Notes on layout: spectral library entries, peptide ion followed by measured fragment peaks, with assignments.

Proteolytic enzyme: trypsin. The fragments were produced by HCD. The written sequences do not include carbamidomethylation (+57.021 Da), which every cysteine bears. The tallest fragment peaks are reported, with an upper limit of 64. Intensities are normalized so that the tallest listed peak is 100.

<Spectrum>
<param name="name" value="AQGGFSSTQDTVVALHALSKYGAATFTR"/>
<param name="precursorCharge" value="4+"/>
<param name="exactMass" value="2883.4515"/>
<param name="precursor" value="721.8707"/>
<msms>
<ion Mz="895.791" rel="100" annotation="y26+++"/>
<ion Mz="200.103" rel="91" annotation="b2"/>
<ion Mz="717.864" rel="59" annotation="prec-NH3++++ isotope"/>
<ion Mz="717.615" rel="57" annotation="prec-NH3++++"/>
<ion Mz="183.076" rel="56" annotation="b2-NH3"/>
<ion Mz="853.471" rel="54" annotation="y16++"/>
<ion Mz="1011.043" rel="39" annotation="y19++"/>
<ion Mz="808.753" rel="38" annotation="y23+++"/>
<ion Mz="886.438" rel="38" annotation="y8"/>
<ion Mz="711.878" rel="35" annotation="y13++"/>
<ion Mz="1285.687" rel="34" annotation="y12"/>
<ion Mz="1101.569" rel="33" annotation="y10"/>
<ion Mz="1214.650" rel="32" annotation="y11"/>
<ion Mz="953.530" rel="26" annotation="y18++"/>
<ion Mz="803.936" rel="26" annotation="y15++"/>
<ion Mz="780.077" rel="25"/>
<ion Mz="713.610" rel="25"/>
<ion Mz="717.372" rel="24" annotation="prec-H2O++++"/>
<ion Mz="1422.744" rel="23" annotation="y13"/>
<ion Mz="1075.577" rel="23" annotation="y20++ isotope"/>
<ion Mz="903.008" rel="23" annotation="y17++"/>
<ion Mz="166.050" rel="22"/>
<ion Mz="713.113" rel="20"/>
<ion Mz="768.418" rel="19" annotation="y14++"/>
<ion Mz="1125.593" rel="19" annotation="y21++"/>
<ion Mz="257.124" rel="18" annotation="b3"/>
<ion Mz="713.362" rel="17"/>
<ion Mz="175.119" rel="16" annotation="y1"/>
<ion Mz="877.119" rel="16"/>
<ion Mz="262.118" rel="16" annotation="internal GGF"/>
<ion Mz="1075.074" rel="16" annotation="y20++"/>
<ion Mz="643.348" rel="15" annotation="y12++"/>
<ion Mz="209.103" rel="14" annotation="internal HA"/>
<ion Mz="857.781" rel="13" annotation="y24+++"/>
<ion Mz="1535.819" rel="13" annotation="y14"/>
<ion Mz="1014.535" rel="13" annotation="y9"/>
<ion Mz="1169.108" rel="13" annotation="y22++"/>
<ion Mz="322.186" rel="12" annotation="internal ALH"/>
<ion Mz="1213.127" rel="12"/>
<ion Mz="704.361" rel="11"/>
<ion Mz="171.076" rel="11"/>
<ion Mz="672.344" rel="11"/>
<ion Mz="373.149" rel="11"/>
<ion Mz="595.318" rel="11" annotation="y5"/>
<ion Mz="704.612" rel="11"/>
<ion Mz="524.282" rel="11" annotation="y4"/>
<ion Mz="699.857" rel="10"/>
<ion Mz="235.107" rel="10" annotation="internal FS"/>
<ion Mz="177.102" rel="10"/>
<ion Mz="244.092" rel="10" annotation="internal QD"/>
<ion Mz="433.219" rel="9"/>
<ion Mz="230.113" rel="9" annotation="internal TQ"/>
<ion Mz="751.394" rel="9"/>
<ion Mz="666.356" rel="9" annotation="y6"/>
<ion Mz="345.137" rel="9" annotation="internal TQD"/>
<ion Mz="349.151" rel="9" annotation="internal GGFS"/>
<ion Mz="779.743" rel="9" annotation="y22+++"/>
<ion Mz="172.108" rel="9" annotation="a2"/>
<ion Mz="750.731" rel="8" annotation="y21+++"/>
<ion Mz="1606.858" rel="8" annotation="y15"/>
<ion Mz="227.327" rel="8"/>
<ion Mz="304.176" rel="8"/>
<ion Mz="1066.562" rel="8" annotation="y20-NH3++"/>
<ion Mz="240.098" rel="8" annotation="b3-NH3"/>
</msms>
</Spectrum>
Reliability: near certain